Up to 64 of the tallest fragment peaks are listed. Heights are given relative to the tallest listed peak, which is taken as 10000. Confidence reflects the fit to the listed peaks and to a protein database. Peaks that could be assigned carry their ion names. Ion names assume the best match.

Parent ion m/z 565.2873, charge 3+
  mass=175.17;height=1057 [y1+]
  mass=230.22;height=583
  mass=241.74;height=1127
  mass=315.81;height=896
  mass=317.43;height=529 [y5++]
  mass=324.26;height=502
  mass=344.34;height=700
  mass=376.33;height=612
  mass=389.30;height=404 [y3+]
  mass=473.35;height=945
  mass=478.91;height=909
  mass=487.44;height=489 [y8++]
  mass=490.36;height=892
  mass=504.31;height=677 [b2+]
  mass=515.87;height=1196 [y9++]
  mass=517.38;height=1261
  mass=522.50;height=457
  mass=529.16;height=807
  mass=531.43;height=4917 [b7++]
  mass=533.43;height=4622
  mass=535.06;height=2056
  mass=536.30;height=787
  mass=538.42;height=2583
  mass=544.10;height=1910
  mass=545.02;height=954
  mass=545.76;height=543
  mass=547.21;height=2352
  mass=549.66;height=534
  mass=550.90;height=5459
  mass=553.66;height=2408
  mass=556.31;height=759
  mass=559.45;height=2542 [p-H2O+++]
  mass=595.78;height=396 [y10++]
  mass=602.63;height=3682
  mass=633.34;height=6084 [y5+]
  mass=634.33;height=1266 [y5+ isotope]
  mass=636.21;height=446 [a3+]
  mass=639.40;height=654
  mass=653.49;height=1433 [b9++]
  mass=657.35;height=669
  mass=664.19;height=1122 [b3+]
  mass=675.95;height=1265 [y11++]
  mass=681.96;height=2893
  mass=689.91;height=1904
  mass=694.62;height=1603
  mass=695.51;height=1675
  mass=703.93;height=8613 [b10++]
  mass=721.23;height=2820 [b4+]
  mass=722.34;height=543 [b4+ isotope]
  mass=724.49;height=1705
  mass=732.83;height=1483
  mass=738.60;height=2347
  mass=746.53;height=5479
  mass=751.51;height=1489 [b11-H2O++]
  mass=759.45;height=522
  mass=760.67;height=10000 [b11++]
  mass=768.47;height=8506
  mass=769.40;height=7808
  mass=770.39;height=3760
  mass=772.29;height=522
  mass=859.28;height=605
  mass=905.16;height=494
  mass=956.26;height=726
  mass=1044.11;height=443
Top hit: (tmt)-NC(cam)C(cam)GPSRPFTLR
Confidence in the match: 99%
Modified residues: a TMT 6/10/11-plex tag on the N-terminus, carbamidomethylation on C2 and carbamidomethylation on C3
Calculated monoisotopic mass: 1692.8391 Da
Cleavages seen: 8 of 11
Observed mass: 1692.840 Da

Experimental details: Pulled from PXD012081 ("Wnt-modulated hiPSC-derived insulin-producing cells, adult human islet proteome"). Sample species: Homo sapiens. The sample: run type: fraction series; material: hiPSC-derived pancreatic endocrine cells and adult pancreatic islets (mixed in TMT pool); extract: basic pH reversed-phase peptide fraction. Cleaved with trypsin. Acquisition details: instrument Orbitrap Fusion, fragmentation CID. MS2 resolution: low (0.5 m/z tolerance).